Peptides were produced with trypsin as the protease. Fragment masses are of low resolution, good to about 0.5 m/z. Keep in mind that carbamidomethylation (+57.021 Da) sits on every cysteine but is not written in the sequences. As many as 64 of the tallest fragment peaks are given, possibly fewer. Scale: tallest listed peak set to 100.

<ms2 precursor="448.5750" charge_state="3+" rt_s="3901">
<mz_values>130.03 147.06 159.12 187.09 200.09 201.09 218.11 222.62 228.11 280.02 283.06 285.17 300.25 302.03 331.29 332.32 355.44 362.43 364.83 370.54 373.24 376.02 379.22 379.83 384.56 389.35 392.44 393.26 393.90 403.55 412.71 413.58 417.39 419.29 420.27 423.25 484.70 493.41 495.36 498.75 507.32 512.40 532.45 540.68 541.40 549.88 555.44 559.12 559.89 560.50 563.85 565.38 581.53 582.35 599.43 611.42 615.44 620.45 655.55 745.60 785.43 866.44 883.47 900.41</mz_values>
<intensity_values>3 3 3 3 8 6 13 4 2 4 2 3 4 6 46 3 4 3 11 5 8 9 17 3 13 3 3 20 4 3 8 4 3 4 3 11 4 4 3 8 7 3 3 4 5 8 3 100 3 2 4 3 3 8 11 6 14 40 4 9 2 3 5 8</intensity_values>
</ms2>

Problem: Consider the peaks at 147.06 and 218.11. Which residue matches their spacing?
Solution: The difference is 71.05, which corresponds to alanine (A), residue mass 71.04.

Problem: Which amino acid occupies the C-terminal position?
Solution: Lysine, K.

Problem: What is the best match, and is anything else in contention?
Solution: NIHFSWDILAK [confident]

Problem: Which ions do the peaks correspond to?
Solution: y1 (147.06), y2 (218.11), y3 (331.29), y6 (745.60), y9^2 (559.12), y10^2 (615.44), b2 (228.11), b4 (512.40), b5^2 (300.25), b6 (785.43), b6^2 (393.26), b7 (900.41), b8^2 (507.32), b9^2 (563.85), y9-H2O^2 (549.88), a2 or y2-H2O (200.09), b6-H2O^2 or b6-NH3^2 (384.56), b10^2 or b5 (599.43), imm W (159.12)

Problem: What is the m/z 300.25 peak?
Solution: m/z 300.25 is due to b5^2, that is, the first 5 residues (NIHFS), charge 2+.

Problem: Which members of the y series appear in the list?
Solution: y1, y2, y3, y6, y9 and y10.